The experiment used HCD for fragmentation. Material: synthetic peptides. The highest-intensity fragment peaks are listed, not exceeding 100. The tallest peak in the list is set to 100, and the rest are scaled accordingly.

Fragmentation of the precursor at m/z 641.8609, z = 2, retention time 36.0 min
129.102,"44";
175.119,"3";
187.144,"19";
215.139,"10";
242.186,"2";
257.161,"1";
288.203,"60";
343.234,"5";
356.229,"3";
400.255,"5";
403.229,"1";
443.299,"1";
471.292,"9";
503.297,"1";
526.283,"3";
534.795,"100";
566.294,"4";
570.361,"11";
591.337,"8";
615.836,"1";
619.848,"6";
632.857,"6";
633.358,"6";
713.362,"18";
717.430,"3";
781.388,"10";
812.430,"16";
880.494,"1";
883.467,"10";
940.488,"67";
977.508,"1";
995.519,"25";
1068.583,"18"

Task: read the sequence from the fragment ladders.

From precursor m/z 641.8609 and charge 2+, the neutral mass comes to 1281.707 Da.

y series | from C-terminus | start H2O + H+ (19.018):
y1 175.119: +156.101 = R
y2 288.203: +113.084 = L/I
y3 403.229: +115.026 = D
y4 566.294: +163.065 = Y
y5 713.362: +147.068 = F
y6 812.430: +99.068 = V
y7 883.467: +71.037 = A
y8 940.488: +57.021 = G
y9 1068.583: +128.095 = K
From the final y ion to the whole peptide (MH+): 214.13 = a gap (could be L/I + T, in either order)

We read the b series from the N-terminus, starting from a proton (1.007):
b2 215.139: +214.132 = a gap (could be L/I + T, in either order)
b3 343.234: +128.095 = K
b4 400.255: +57.021 = G
b5 471.292: +71.037 = A
b6 570.361: +99.069 = V
b7 717.430: +147.069 = F
b8 880.494: +163.064 = Y
b9 995.519: +115.025 = D
Remainder from the last b ion to MH+ minus water: 269.18 = a gap (could be L/I + R, in either order)

From these steps alone: [gap 214.132]KGAVFYDLR. L stands for leucine or isoleucine, which have the same mass.

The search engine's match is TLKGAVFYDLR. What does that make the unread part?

214.132 Da is TL, whose residues add up to 214.132.
Total: 1281.708 Da calculated, 1281.707 Da from the precursor.

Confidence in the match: very high
What each peak is:
| m/z | ion |
|---|---|
| 534.795 | y9(2+) |
| 940.488 | y8 |
| 288.203 | y2 |
| 995.519 | b9 |
| 187.144 | a2 |
| 713.362 | y5 |
| 1068.583 | y9 |
| 812.430 | y6 |
| 570.361 | b6 |
| 883.467 | y7 |
| 215.139 | b2 |
| 471.292 | b5 |
| 591.337 | y10(2+) |
| 633.358 | parent-18(2+) isotope |
| 632.857 | parent-18(2+) |
| 343.234 | b3 |
| 400.255 | b4 |
| 566.294 | y4 |
| 356.229 | internal-KGAV |
| 717.430 | b7 |
| 526.283 | y9-17(2+) |
| 175.119 | y1 |
| 242.186 | internal-LK |
| 403.229 | y3 |
| 257.161 | internal-KGA |
| 880.494 | b8 |
| 443.299 | a5 |
| 977.508 | b9-18 |